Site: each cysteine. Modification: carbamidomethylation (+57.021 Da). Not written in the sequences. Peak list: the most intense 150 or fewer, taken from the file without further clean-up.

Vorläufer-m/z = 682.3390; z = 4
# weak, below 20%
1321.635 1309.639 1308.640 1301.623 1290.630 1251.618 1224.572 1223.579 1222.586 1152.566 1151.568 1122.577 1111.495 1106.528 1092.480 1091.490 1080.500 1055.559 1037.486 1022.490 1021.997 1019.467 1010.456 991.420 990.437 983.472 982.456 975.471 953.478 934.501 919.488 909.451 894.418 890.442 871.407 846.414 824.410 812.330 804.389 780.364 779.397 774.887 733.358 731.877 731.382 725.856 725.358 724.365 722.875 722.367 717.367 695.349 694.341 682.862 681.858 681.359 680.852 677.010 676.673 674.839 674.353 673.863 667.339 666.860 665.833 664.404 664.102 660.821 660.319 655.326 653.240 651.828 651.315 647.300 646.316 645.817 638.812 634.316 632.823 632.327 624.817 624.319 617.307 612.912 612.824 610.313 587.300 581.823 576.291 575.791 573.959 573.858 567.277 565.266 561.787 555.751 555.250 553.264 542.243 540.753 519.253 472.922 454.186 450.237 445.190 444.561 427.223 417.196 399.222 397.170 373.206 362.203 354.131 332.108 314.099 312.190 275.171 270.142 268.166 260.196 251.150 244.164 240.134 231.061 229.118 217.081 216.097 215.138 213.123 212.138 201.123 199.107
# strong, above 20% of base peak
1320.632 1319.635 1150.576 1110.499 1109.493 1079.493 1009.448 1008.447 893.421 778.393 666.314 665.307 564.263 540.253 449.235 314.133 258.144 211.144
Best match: VGTPTDIHSEKELPITN(+0.98)DITDSSQK [near certain, 99%]
Precursor mass error: -0.9 ppm
Explained intensity: 61%
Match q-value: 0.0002
Protein match: Ankyrin-2 (Ank2, Q8C8R3)
Organism: Mus musculus
Residues whose order the peaks leave open: V1-T3, P4-I7, H8-E10, K11-L13
What each peak is:
- y2, 275.171
- y3, 362.203
- y4, 449.235
- y5, 564.263
- y6, 665.307
- y7, 778.393
- y8, 893.421
- y9, 1008.447
- y10, 1109.493
- y10++, 555.250
- y11, 1222.586
- y12, 1319.635
- y12++, 660.319
- y18++, 1021.997
- b3, 258.144
- b10, 1037.486
- b10++, 519.253
- b24++, 1290.630
- y6-H2O, 647.300
- y9-H2O, 990.437
- y9-NH3, 991.420
- y10-H2O, 1091.490
- y12-H2O, 1301.623
- y12-H2O++, 651.315
- b3-H2O, 240.134
- b6-H2O, 553.264
- b9-H2O, 890.442
- b12-H2O++, 638.812
- p+++, 909.451
- internal-TP, 199.107
- internal-DI-CO, 201.123
- internal-LP, 211.144
- internal-IT, 215.138
- internal-SQ, 216.097
- internal-TD, 217.081
- internal-DI, 229.118
- internal-N(+0.98)D, 231.061
- internal-IH, 251.150
- internal-PIT, 312.190
- internal-TN(+0.98)D-H2O, 314.099
- internal-PTD, 314.133
- internal-TN(+0.98)D, 332.108
- internal-ITDS, 417.196
- internal-ITN(+0.98)D, 445.190
- internal-PITN(+0.98)D, 542.243
- internal-PITN(+0.98)DI, 655.326
- y4 isotope, 450.237
- y10++ isotope, 555.751
- y5 isotope, 565.266
- y12++ isotope, 660.821
- y6 isotope, 666.314
- y7 isotope, 779.397
- y8 isotope, 894.418
- y9 isotope, 1009.448
- y9 2nd isotope, 1010.456
- y18++ isotope, 1022.490
- y10 isotope, 1110.499
- y10 2nd isotope, 1111.495
- y12 isotope, 1320.632
- y12 2nd isotope, 1321.635

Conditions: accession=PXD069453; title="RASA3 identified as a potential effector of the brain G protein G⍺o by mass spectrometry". Sample species: Mus musculus. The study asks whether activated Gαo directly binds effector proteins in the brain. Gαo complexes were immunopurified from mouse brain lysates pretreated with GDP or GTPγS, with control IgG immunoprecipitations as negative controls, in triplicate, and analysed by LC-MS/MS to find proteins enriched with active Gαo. Conditions of this sample: material: whole brain lysate immunoprecipitate; treatment: control IgG IP; extract: gel plug in-gel tryptic digest. Enzyme: trypsin. The mass spectrometer was Q Exactive Plus.